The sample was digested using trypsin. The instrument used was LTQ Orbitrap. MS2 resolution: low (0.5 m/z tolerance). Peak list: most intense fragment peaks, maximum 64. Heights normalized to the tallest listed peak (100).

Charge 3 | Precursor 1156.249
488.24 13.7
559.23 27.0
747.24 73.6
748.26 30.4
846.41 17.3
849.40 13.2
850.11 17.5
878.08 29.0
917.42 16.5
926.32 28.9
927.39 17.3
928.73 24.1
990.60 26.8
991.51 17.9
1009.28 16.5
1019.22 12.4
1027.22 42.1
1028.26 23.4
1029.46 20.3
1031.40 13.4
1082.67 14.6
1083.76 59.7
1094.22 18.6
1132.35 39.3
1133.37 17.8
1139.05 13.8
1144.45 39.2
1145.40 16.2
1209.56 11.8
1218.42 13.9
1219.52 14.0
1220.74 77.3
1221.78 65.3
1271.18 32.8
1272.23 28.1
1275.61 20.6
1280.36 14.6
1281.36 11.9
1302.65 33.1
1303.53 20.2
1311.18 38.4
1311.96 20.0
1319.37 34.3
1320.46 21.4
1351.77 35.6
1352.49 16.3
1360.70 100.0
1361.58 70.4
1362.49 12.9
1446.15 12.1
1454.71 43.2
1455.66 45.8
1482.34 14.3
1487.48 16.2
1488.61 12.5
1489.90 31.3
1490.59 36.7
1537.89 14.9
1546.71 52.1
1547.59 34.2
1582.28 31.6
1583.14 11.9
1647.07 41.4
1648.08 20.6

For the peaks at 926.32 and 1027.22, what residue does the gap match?
The residue mass of threonine (T) is 101.05, which matches the gap of 100.90.

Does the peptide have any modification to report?
None to report.

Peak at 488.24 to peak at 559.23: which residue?
Subtraction gives 70.99, which matches the residue mass of alanine (A) (71.04).

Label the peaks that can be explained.
488.24 (y4); 559.23 (y5); 747.24 (y7); 846.41 (y8); 917.42 (y9); 1031.40 (y10); 1132.35 (y11); 1302.65 (y13); 1487.48 (y15); 849.40 (y17²⁺); 878.08 (y18²⁺); 928.73 (y19²⁺); 1094.22 (y22²⁺); 1220.74 (y25²⁺); 1271.18 (y26²⁺); 926.32 (b9); 1027.22 (b10); 1280.36 (b13); 990.60 (b20²⁺); 1019.22 (b21²⁺); 1218.42 (b25²⁺); 1275.61 (b26²⁺); 1311.18 (b27²⁺); 1360.70 (b28²⁺); 1454.71 (b30²⁺); 1490.59 (b31²⁺); 1546.71 (b32²⁺); 1582.28 (b33²⁺); 1647.07 (b34²⁺); 1009.28 (b10-H2O); 1209.56 (b25-H2O²⁺); 1351.77 (b28-H2O²⁺); 1537.89 (b32-H2O²⁺); 748.26 (y7 13C); 927.39 (b9 13C); 1028.26 (b10 13C); 1133.37 (y11 13C); 1281.36 (b13 13C); 1303.53 (y13 13C); 1488.61 (y15 13C)

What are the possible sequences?
  TAGHPEYGITPGVETTTGPLGQGITNAVGMALAER (very strong)

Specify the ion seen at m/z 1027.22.
Identity of m/z 1027.22: b10 - the first 10 residues (TAGHPEYGIT), charge 1+.